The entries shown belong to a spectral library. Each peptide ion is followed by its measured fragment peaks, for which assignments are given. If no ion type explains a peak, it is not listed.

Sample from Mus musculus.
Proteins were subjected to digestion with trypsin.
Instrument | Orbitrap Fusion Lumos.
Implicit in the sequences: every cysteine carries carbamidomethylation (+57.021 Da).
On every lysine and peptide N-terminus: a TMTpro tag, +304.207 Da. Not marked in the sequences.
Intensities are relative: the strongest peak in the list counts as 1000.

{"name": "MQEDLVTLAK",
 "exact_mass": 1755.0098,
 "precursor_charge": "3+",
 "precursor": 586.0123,
 "MZ": [808.385, 522.359, 451.321, 436.259, 921.467, 187.145, 564.314, 635.450, 736.493, 505.334, 183.114, 693.361, 305.216, 245.078, 201.126, 215.141, 102.055, 1103.563, 408.263, 101.071, 227.066, 217.085],
 "height": [1000, 551, 405, 282, 249, 190, 185, 163, 117, 111, 106, 102, 89, 70, 69, 66, 60, 53, 49, 47, 43, 33],
 "ann": ["b4", "y2", "y1", "b1", "b5", "int TL-CO", "b2", "y3", "y4", "y2-NH3", "int VT-H2O", "b3", "cleaved tag", "int ED", "int VT", "int TL", "Imm-E", "b7-H2O", "a1", "Imm-Q", "int ED-H2O", "int ED-CO"]}
Estimated probability: 99%